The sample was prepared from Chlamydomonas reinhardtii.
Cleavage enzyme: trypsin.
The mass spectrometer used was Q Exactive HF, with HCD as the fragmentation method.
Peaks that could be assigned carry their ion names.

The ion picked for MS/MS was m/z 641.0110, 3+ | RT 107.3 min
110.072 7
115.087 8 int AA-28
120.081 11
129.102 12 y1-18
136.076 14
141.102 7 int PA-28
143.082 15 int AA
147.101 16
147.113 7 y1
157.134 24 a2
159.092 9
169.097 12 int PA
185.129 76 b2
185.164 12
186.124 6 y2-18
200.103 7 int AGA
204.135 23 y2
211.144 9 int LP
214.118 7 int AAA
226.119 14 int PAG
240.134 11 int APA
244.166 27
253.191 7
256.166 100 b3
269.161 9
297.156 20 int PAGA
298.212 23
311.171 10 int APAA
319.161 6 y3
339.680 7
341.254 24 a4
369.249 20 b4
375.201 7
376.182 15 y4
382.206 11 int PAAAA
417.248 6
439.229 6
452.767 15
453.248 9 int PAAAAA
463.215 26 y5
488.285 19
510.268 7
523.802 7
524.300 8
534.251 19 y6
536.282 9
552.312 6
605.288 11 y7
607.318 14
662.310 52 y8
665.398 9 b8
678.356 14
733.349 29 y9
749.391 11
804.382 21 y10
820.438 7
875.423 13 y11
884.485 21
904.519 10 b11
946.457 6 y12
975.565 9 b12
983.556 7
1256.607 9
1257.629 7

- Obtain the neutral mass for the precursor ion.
  Evaluating 3 × (m/z − 1.00728) gives 1920.011 Da.

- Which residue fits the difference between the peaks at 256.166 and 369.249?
  The match is leucine or isoleucine (L/I): gap 113.083, residue mass 113.084.

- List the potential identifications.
  IAALPAGAPAAAAAAAGAASGDGK (confidence 0.99)

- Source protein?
  Uncharacterized protein (CHLRE_03g161550v5, A8IFZ1), residues 425 to 448.